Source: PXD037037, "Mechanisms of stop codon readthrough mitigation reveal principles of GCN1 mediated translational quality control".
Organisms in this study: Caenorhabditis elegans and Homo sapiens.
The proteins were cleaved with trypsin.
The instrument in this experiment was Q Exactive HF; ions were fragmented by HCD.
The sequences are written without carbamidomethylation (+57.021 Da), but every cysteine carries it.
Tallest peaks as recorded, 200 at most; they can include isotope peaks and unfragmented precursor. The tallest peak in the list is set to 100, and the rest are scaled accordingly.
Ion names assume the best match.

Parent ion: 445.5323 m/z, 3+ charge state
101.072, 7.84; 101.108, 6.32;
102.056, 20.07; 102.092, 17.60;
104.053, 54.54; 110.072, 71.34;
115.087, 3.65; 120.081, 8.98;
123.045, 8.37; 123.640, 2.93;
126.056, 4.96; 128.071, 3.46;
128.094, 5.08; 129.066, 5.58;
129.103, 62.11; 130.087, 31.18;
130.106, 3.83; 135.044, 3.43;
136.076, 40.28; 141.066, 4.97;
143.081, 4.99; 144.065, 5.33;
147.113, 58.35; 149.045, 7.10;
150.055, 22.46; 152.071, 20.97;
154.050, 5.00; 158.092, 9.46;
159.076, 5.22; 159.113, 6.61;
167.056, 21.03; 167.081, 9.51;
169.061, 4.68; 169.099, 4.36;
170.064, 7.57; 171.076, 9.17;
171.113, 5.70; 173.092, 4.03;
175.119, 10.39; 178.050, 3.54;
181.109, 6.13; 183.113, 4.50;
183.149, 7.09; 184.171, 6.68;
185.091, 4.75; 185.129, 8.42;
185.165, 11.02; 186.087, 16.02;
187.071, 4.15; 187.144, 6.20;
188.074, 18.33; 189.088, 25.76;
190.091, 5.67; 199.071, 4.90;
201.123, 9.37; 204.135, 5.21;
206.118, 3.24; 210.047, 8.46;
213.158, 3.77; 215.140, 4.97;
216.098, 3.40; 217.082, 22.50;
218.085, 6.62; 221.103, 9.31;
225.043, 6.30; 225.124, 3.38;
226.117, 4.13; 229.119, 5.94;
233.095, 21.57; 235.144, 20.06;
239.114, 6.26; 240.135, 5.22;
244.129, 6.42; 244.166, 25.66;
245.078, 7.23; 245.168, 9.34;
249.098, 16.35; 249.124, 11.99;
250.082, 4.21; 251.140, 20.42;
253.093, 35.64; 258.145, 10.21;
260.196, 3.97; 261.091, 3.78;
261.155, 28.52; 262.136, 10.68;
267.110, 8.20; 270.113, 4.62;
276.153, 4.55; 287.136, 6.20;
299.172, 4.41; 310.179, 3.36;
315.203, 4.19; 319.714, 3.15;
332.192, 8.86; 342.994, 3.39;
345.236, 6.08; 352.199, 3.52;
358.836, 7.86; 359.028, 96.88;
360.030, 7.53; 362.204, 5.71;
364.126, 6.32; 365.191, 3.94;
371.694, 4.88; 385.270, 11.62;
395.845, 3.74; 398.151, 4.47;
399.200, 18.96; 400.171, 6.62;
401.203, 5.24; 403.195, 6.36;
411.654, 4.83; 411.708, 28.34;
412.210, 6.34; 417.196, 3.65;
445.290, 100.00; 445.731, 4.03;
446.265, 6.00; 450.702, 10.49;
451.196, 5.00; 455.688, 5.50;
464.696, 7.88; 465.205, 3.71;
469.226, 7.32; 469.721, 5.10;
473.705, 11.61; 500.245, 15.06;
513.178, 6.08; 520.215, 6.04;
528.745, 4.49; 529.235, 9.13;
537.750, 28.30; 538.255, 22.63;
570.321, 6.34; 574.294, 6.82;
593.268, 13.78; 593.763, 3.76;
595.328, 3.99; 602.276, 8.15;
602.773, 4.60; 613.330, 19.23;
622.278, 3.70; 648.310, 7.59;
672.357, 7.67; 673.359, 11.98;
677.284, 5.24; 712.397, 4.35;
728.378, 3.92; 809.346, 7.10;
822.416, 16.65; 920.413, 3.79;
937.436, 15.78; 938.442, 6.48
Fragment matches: 147.113 y(1), 276.153 y(2), 822.416 y(6), 411.708 y(6)++, 937.436 y(7), 469.226 y(7)++, 537.750 y(8)++, 358.836 y(8)+++, 602.276 y(9)++, 261.091 b(2), 398.151 b(3), 513.178 b(4), 129.103 y(1)-H2O, 130.087 y(1)-NH3, 258.145 y(2)-H2O, 403.195 y(6)-NH3++, 920.413 y(7)-NH3, 528.745 y(8)-H2O++, 529.235 y(8)-NH3++, 593.268 y(9)-H2O++, 400.171 b(6)-NH3++, 233.095 a(2), 101.108 Imm-K, 102.056 Imm-E, 104.053 Imm-M, 110.072 Imm-H, 120.081 Imm-F, 130.106 y(1)-H2O 13C, 412.210 y(6)++ 13C, 538.255 y(8)++ 13C, 602.773 y(9)++ 13C, 938.442 y(7) 13C
Candidate peptides:
#1 MEHDFRENEK, 99%
Monoisotopic mass: 1333.5721 Da
Intensity explained: 32%
Backbone bonds with an ion: 6 of 9
Source protein: Myosin-11 (nmy-1, Q20641)
Organism: Caenorhabditis elegans
Observed mass: 1333.575 Da